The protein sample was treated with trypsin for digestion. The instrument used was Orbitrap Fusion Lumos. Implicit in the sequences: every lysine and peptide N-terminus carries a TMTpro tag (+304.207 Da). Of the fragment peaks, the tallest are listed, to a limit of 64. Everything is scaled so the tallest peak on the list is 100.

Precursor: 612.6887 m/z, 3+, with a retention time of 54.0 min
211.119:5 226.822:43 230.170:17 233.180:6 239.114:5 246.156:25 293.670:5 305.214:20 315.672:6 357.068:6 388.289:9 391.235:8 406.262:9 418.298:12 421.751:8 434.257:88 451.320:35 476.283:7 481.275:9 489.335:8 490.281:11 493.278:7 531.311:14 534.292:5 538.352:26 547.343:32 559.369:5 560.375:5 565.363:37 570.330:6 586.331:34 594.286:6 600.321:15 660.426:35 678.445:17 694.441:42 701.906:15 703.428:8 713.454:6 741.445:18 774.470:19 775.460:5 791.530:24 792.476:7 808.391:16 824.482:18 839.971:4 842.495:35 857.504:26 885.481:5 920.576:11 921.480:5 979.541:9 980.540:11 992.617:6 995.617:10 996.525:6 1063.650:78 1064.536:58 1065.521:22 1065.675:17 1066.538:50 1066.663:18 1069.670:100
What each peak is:
305.214: tag ion
406.262: a1+
434.257: b1+
451.320: y1+
481.275: b6-H2O++
490.281: b6++
531.311: b2+
538.352: y2+
600.321: b8++
694.441: y4+
701.906: y10++
713.454: a4+
741.445: b4+
824.482: b5-H2O+
842.495: b5+
857.504: y5+
What it could be:
* EPPLTHYGVSK | 99%
Modified residues: only the fixed ones
Calculated mass: 1835.0438 Da
Intensity explained: 31%
Backbone bonds with an ion: 9 of 10
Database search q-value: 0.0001